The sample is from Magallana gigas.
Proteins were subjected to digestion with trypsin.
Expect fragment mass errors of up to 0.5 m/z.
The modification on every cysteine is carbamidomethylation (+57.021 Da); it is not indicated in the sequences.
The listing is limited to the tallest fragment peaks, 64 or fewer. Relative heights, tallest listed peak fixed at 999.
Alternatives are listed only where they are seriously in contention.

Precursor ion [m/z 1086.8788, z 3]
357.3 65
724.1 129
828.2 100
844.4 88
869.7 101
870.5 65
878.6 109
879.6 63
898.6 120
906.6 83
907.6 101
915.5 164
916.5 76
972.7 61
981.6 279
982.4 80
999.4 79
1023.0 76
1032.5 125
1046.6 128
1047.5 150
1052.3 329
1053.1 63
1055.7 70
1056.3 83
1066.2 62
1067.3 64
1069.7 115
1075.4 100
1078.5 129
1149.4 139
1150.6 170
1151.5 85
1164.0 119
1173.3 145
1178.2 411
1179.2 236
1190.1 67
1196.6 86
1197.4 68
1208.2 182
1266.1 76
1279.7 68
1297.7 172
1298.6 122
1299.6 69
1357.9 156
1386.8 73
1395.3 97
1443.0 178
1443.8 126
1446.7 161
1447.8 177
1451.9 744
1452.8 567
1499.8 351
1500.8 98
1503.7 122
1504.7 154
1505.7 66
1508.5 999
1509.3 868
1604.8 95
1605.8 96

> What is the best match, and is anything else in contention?
NLNSHLEMQETPFLTGPSLAYADCVLLPK
Confidence in the match: 99%
Close rivals: none found

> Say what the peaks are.
357.3: y3, 724.1: y13^2+, 828.2: b14^2+, 844.4: y7, 878.6: b15^2+, 915.5: y8, 916.5: y8 isotope, 972.7: y18-H2O^2+, 981.6: y18^2+, 999.4: b18^2+, 1023.0: y19-H2O^2+, 1032.5: y19^2+, 1046.6: b19-H2O^2+, 1055.7: b19^2+, 1078.5: y9, 1149.4: y10, 1164.0: b21-NH3^2+ or b21-H2O^2+, 1196.6: b10, 1197.4: b10 isotope, 1208.2: b22^2+, 1297.7: b11, 1298.6: b11 isotope, 1395.3: b25^2+, 1446.7: y13, 1447.8: y13 isotope, 1451.9: b26^2+, 1503.7: y14, 1508.5: b27^2+, 1604.8: y15, 1605.8: y15 isotope

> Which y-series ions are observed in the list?
y3, y7, y8, y9, y10, y13, y14, y15, y18 and y19.

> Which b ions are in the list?
b10, b11, b14, b15, b18, b19, b22, b25, b26 and b27.